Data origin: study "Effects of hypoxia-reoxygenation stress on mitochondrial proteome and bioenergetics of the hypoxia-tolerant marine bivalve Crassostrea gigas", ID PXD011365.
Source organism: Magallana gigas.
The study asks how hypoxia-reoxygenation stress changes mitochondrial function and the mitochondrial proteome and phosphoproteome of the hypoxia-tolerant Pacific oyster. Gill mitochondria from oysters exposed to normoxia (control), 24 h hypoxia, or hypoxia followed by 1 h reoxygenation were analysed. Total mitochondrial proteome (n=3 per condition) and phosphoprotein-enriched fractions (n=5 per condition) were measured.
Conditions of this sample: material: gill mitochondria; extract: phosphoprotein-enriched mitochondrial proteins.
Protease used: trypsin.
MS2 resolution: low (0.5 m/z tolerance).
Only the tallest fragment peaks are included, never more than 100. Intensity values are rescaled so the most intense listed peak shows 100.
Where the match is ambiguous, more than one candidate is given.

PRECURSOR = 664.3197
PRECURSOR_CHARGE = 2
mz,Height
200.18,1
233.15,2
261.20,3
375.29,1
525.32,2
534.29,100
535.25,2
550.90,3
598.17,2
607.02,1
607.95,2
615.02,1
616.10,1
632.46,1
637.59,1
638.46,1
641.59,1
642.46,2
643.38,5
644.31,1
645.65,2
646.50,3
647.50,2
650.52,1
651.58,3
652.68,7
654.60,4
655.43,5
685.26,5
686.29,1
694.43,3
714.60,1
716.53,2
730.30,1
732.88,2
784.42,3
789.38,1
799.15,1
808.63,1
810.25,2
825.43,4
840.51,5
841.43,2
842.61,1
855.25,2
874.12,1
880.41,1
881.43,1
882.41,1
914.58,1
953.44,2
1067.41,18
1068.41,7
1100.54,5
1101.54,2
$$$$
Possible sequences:
#1 LFPDAVSEMYR (99%)
Elemental formula: C60H90N14O18S; Monoisotopic mass: 1326.6278 Da; Mass error: -2.2 ppm; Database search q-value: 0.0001; Protein match: Poly [ADP-ribose] polymerase (A0A8W8JSZ5); Location: 805-815; Protein's organism: Magallana gigas; Precursor neutral mass: 1326.625 Da
Peak labels: 598.17 -> y4, 685.26 -> y5 +S, 784.42 -> y6 +V, 1067.41 -> y9 +PDA, 534.29 -> y9++, 607.95 -> y10++ +F, 261.20 -> b2 +LF, 643.38 -> b6, 953.44 -> y8-NH3, 525.32 -> y9-H2O++, 233.15 -> a2, 655.43 -> precursor-H2O++, 644.31 -> b6 13C, 686.29 -> y5 13C, 1068.41 -> y9 13C